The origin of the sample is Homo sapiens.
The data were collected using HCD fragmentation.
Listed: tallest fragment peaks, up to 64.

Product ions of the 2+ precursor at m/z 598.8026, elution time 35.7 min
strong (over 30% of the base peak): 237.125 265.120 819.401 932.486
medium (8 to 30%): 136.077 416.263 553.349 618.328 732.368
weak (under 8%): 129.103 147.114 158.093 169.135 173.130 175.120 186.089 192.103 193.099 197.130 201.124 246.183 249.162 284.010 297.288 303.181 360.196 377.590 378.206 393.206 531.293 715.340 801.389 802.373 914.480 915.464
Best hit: TYISNSDLQR
Estimated probability: 99%
Mass error: +6.1 ppm; Intensity explained: 91%; Bonds covered: 8 of 9; Protein: Toll-like receptor 2 (TLR2, O60603); Protein positions: 65-74; Organism: Homo sapiens; Neutral mass: 1195.591 Da; Order not fixed by the main ion series: T1-Y2
Assignments:
| m/z | ion |
|---|---|
| 175.120 | y1 +R |
| 303.181 | y2 +Q |
| 416.263 | y3 +L |
| 531.293 | y4 +D |
| 618.328 | y5 +S |
| 732.368 | y6 +N |
| 819.401 | y7 +S |
| 932.486 | y8 +I |
| 265.120 | b2 +TY |
| 378.206 | b3 +I |
| 158.093 | y1-17 |
| 715.340 | y6-17 |
| 801.389 | y7-18 |
| 802.373 | y7-17 |
| 914.480 | y8-18 |
| 915.464 | y8-17 |
| 360.196 | b3-18 |
| 237.125 | a2 |
| 173.130 | IS-28 internal |
| 201.124 | IS internal |
| 136.077 | imm Y |